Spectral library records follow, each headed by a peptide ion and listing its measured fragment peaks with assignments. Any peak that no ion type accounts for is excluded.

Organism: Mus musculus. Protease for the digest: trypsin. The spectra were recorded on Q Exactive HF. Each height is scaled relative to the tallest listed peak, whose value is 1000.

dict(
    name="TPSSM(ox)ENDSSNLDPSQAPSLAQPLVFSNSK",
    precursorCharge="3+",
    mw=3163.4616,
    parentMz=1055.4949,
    mz_array=np.array([101.071,129.102,147.113,234.145,280.165,295.140,298.176,310.212,313.150,348.187,369.214,384.188,428.177,435.218,497.272,582.288,649.249,681.361,694.386,763.290,878.318,885.975,891.492,1002.523,1019.550,1090.589,1166.433,1279.505,1377.518,1387.761,1394.534,1458.790,1459.782]),
    intensity_array=np.array([279,124,104,379,283,475,214,110,650,90,251,761,92,235,445,554,109,163,321,101,248,126,1000,164,179,345,125,160,118,844,746,115,159]),
    ion=["imm. Q","y1-H2O","y1","y2","int. PSL-H2O","int. PSQ-H2O","int. PSL","int. PLV","int. PSQ","y3","int. APSL","int. PSQA","int. DPSQ","y4","int. PSLAQ","y5","b6","y6","y13(2+)","b7","b8","y17(2+)","y8","y9-NH3","y9","y10","b11","b12","b13-NH3","y13","b13","y14","y14 isotope"]
)
Conf.: 99%

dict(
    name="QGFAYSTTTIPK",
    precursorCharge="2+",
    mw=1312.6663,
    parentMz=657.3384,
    mz_array=np.array([101.071,120.081,129.102,130.086,136.076,147.113,168.077,186.087,226.155,244.165,316.128,333.157,387.169,648.332,747.420,910.484,981.526]),
    intensity_array=np.array([318,658,440,63,447,239,56,154,198,1000,367,141,130,172,243,76,143]),
    ion=["a1","imm. F","y1-H2O","y1-NH3","imm. Y","y1","b2-H2O","b2","y2-H2O","y2","b3-NH3","b3","b4-NH3","precursor-H2O(2+)","y7","y8","y9"]
)
Conf.: 99%